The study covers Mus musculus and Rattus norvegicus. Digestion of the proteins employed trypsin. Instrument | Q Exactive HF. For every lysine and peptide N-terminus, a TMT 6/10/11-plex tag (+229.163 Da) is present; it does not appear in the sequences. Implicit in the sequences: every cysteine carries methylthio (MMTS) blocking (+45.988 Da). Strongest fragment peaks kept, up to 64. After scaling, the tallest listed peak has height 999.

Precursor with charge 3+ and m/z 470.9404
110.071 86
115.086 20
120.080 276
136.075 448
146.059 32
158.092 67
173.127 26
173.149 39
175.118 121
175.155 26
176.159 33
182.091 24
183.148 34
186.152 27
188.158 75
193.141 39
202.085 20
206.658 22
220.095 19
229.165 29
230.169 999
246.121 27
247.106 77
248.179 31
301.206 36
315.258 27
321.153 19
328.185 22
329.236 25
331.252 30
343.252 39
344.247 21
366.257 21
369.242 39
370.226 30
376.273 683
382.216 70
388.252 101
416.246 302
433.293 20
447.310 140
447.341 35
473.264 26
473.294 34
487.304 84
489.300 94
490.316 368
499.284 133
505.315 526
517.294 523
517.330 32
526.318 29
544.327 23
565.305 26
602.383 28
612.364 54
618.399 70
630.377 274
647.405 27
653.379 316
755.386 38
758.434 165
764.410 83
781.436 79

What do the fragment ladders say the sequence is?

Precursor m/z 470.9404 at 3+ works out to 1409.799 Da neutral mass.

y ladder (C-terminus first), start = water + proton (19.018):
y1 376.273: +357.255 = K(+229.16)
y2 490.316: +114.043 = N
y3 653.379: +163.063 = Y
y4 781.436: +128.057 = Q
From the last y ion up to MH+: 629.37 = a stretch of undetermined residues

b ladder, starting at 1.007 for a proton, read from the N-terminus:
b1 416.246: +415.239 = W with the terminal +229.16
b2 517.294: +101.048 = T
b3 630.377: +113.083 = L/I
b4 758.434: +128.057 = Q
From the last b ion to the whole peptide (MH+ - H2O): 634.36 = a stretch of undetermined residues

The match is the peptide WTIQYNK. Its calculated mass is 1409.807 Da. The mass differences alone cannot distinguish L from I.

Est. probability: 99%
Fragment ions:
- intact tag, 230.169
- y1+, 376.273
- b2+, 517.294
- imm(Y), 136.075
- y2+, 490.316
- y3+, 653.379
- b1+, 416.246
- b3+, 630.377
- b4+, 758.434
- b2-H2O+, 499.284
- a1+, 388.252
- a2+, 489.300
- y4-NH3+, 764.410
- y4+, 781.436
- b3-H2O+, 612.364
- y2-NH3+, 473.294
- a3+, 602.383